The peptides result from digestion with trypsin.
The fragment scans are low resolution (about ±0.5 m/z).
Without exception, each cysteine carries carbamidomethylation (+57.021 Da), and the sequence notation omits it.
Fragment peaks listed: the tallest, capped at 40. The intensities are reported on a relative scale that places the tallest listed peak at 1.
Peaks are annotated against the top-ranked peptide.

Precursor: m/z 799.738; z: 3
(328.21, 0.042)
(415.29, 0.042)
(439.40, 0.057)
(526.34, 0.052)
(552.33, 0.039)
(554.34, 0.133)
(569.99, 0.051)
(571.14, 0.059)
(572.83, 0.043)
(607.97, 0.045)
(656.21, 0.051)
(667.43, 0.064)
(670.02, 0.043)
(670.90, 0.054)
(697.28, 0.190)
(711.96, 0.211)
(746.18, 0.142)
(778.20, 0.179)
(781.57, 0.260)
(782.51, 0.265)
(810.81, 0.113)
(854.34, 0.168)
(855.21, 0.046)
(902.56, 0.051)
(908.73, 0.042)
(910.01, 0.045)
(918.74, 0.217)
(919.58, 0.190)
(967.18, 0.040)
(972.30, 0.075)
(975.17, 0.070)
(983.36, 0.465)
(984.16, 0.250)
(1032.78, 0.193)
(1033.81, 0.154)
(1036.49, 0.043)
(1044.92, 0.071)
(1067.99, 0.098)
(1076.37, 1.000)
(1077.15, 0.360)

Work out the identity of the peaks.
ion	m/z
y20++	1076.37
y18++	983.36
y17++	918.74
y19++	1032.78
b7+	778.20
y16++	854.34
y5+	554.34
y15++	810.81
b18++	972.30
b4-H2O+	415.29

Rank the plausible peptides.
VFSVEESPALEAPPM(ox)DKVPNPK
Certainty: 99%

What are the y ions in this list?
y5, y15, y16, y17, y18, y19 and y20.

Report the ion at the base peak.
The m/z 1076.37 peak is y20++, meaning the last 20 residues (SVEESPALEAPPMDKVPNPK), charge 2+.

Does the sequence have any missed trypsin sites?
Missed after K17; count 1.